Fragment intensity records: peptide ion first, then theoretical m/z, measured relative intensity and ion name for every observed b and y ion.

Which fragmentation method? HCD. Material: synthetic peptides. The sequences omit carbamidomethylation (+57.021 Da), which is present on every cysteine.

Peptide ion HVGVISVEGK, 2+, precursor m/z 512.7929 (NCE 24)
237.135 <1.000> b2
788.451 <0.880> y8
204.134 <0.290> y2
887.520 <0.190> y9
821.452 <0.150> b8
333.177 <0.080> y3
393.224 <0.080> b4
632.361 <0.080> y6
506.309 <0.060> b5
519.277 <0.060> y5
147.113 <0.040> y1
294.156 <0.030> b3
593.341 <0.030> b6
692.409 <0.030> b7
731.430 <0.030> y7
878.473 <0.030> b9
432.245 <0.020> y4

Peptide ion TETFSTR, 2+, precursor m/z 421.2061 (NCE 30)
611.315 <1.000> y5
231.098 <0.270> b2
510.267 <0.260> y4
363.199 <0.230> y3
175.119 <0.140> y1
740.357 <0.090> y6
276.167 <0.040> y2
332.145 <0.030> b3
306.161 <0.010> y5++

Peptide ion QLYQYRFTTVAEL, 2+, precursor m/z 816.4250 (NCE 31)
1390.700 <1.000> y11
242.150 <0.920> b2
1371.706 <0.900> b11
1300.668 <0.780> b10
1201.600 <0.660> b9
1227.637 <0.560> y10
405.213 <0.540> b3
1100.552 <0.400> b8
601.304 <0.380> b9++
1099.578 <0.380> y9
261.145 <0.360> y2
332.182 <0.360> y3
132.102 <0.300> y1
533.272 <0.260> b4
852.436 <0.200> b6
936.515 <0.200> y8
750.878 <0.180> b12++
550.780 <0.140> b8++
431.250 <0.120> y4
999.505 <0.120> b7

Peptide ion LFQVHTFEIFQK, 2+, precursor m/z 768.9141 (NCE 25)
389.218 <1.000> b3
1049.542 <0.940> y8
912.483 <0.480> y7
638.838 <0.470> y10++
422.240 <0.430> y3
712.372 <0.370> y11++
1115.588 <0.370> b9
1148.610 <0.360> y9
1002.504 <0.320> b8
625.346 <0.310> b5
275.171 <0.290> y2
261.160 <0.280> b2
147.113 <0.270> y1
488.287 <0.260> b4
535.324 <0.260> y4
811.435 <0.260> y6
726.393 <0.220> b6
1262.657 <0.220> b10
525.274 <0.140> y8++
1390.715 <0.130> b11
664.366 <0.120> y5
1276.668 <0.120> y10
574.809 <0.110> y9++
873.462 <0.070> b7
695.861 <0.050> b11++
558.298 <0.040> b9++
631.832 <0.040> b10++
501.756 <0.030> b8++
1423.737 <0.010> y11

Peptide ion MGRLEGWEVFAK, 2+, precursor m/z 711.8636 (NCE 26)
1058.509 <1.000> b9
959.440 <0.880> b8
1276.614 <0.720> b11
365.218 <0.710> y3
147.113 <0.700> y1
218.150 <0.700> y2
1205.577 <0.620> b10
529.758 <0.470> b9++
464.287 <0.380> y4
480.224 <0.300> b8++
603.292 <0.230> b10++
587.297 <0.220> b5
836.430 <0.210> y7
830.398 <0.150> b7
638.811 <0.120> b11++
345.170 <0.050> b3
593.329 <0.050> y5
1078.557 <0.050> y9

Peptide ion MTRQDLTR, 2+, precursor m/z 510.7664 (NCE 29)
632.282 <1.000> b5
389.251 <0.870> y3
175.119 <0.510> y1
846.414 <0.240> b7
745.366 <0.230> b6
389.197 <0.120> b3
504.278 <0.100> y4
233.095 <0.080> b2
276.167 <0.060> y2
394.722 <0.060> y6++
445.246 <0.050> y7++
517.255 <0.050> b4
316.645 <0.020> b5++
373.187 <0.020> b6++
423.711 <0.020> b7++

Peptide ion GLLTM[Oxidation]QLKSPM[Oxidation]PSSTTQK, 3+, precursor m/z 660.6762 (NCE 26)
748.384 <1.000> y7
660.339 <0.820> b6
848.916 <0.750> y15++
604.303 <0.700> y11++
660.845 <0.570> y12++
798.392 <0.570> y14++
496.740 <0.530> y9++
905.458 <0.350> y16++
724.874 <0.280> y13++
171.113 <0.240> b2
374.695 <0.230> y7++
988.550 <0.180> b9
284.197 <0.170> b3
651.331 <0.170> y6
540.255 <0.150> y10++
385.245 <0.130> b4
992.472 <0.130> y9
616.823 <0.100> b11++
773.423 <0.100> b7
1079.504 <0.080> y10
532.280 <0.070> b5
147.113 <0.060> y1
564.299 <0.060> y5
895.419 <0.050> y8
1232.638 <0.040> b11
477.267 <0.030> y4
543.305 <0.030> b10++
901.518 <0.030> b8
1207.599 <0.030> y11
275.171 <0.020> y2
376.219 <0.020> y3
448.213 <0.020> y8++
494.778 <0.020> b9++

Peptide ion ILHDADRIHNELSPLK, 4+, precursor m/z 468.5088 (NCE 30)
469.259 <1.000> y8++
548.953 <0.660> y14+++
147.113 <0.230> y1
754.397 <0.220> y13++
357.250 <0.190> y3
444.282 <0.190> y4
586.648 <0.160> y15+++
657.831 <0.150> b11++
696.883 <0.110> y12++
438.890 <0.090> b11+++
557.366 <0.080> y5
593.310 <0.080> b10++
227.175 <0.060> b2
260.197 <0.060> y2
757.889 <0.050> b13++
536.288 <0.040> b9++
714.373 <0.040> b12++
364.234 <0.030> b3
686.408 <0.030> y6
505.595 <0.020> b13+++
822.926 <0.020> y14++
222.644 <0.010> y4++
395.876 <0.010> b10+++
411.217 <0.010> b7++
603.851 <0.010> y10++
665.325 <0.010> b6
800.451 <0.010> y7
934.510 <0.010> b8

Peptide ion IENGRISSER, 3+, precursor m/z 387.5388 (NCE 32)
524.263 <1.000> y9++
459.741 <0.660> y8++
175.119 <0.190> y1
478.226 <0.140> y4
591.310 <0.110> y5
402.720 <0.070> y7++
391.194 <0.040> y3
243.134 <0.030> b2
304.162 <0.010> y2

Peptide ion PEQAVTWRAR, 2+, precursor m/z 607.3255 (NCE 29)
494.278 <1.000> y8++
175.119 <0.370> y1
227.103 <0.350> b2
426.198 <0.310> b4
355.161 <0.290> b3
1039.532 <0.260> b9
859.490 <0.190> y7
558.799 <0.180> y9++
525.267 <0.090> b5
689.384 <0.090> y5
788.453 <0.090> y6
987.548 <0.080> y8
246.156 <0.050> y2

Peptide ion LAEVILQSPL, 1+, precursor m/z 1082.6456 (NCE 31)
413.239 <1.000> b4
526.324 <0.730> b5
314.171 <0.470> b3
229.155 <0.360> y2
316.187 <0.200> y3
639.408 <0.200> b6
185.128 <0.120> b2
854.498 <0.110> b8
767.466 <0.070> b7
444.245 <0.020> y4
557.329 <0.020> y5